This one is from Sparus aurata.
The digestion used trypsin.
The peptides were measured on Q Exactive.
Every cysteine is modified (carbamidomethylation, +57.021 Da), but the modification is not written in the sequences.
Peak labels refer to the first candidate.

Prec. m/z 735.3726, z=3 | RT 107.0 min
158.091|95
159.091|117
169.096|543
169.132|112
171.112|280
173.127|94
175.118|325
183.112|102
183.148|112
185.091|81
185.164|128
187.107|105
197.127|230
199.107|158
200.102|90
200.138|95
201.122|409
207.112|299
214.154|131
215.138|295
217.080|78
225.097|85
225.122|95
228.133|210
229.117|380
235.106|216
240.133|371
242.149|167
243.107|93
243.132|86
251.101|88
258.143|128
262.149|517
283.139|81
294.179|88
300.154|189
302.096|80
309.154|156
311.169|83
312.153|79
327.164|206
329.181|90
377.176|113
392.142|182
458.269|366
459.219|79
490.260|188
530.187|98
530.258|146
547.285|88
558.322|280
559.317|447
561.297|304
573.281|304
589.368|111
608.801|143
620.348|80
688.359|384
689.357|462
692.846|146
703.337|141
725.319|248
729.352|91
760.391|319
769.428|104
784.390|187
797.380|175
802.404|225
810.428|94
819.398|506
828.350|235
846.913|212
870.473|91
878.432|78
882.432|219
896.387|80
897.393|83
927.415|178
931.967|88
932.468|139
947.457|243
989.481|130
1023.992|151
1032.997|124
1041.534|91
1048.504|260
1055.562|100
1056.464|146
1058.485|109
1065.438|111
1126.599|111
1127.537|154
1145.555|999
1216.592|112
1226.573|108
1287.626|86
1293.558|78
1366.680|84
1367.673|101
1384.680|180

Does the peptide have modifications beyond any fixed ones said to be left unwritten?
The answer is no.

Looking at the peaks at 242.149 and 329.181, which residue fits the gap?
The peaks are 87.032 apart, matching serine (S) with residue mass 87.032.

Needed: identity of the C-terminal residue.
Arginine, symbol R.

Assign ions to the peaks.
175.118 → y1
262.149 → y2
458.269 → y4
559.317 → y5
688.359 → y6
819.398 → y7
947.457 → y8
1048.504 → y9
1145.555 → y10
573.281 → y10++
1216.592 → y11
608.801 → y11++
1287.626 → y12
1384.680 → y13
692.846 → y13++
242.149 → b2
329.181 → b3
547.285 → b5
158.091 → y1-NH3
1127.537 → y10-H2O
1366.680 → y13-H2O
225.122 → b2-NH3
311.169 → b3-H2O
312.153 → b3-NH3
459.219 → b4-NH3
530.258 → b5-NH3
703.337 → b7-H2O
802.404 → b8-H2O
1041.534 → b11-H2O
214.154 → a2
240.133 → int(PAA)
309.154 → int(PTQ-H2O)
327.164 → int(PTQ)
1367.673 → y13-H2O isotope

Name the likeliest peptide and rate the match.
QLSFASSVPAAPTQMETPVSR (very strong)

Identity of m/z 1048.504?
The peak at m/z 1048.504 is y9: the last 9 residues (TQMETPVSR), charge 1+.

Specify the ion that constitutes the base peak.
The ion y10 gives the peak at m/z 1145.555; it corresponds to the last 10 residues (PTQMETPVSR), charge 1+.

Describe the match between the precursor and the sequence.
Theory gives m/z 735.3720; the error is then +0.7 ppm.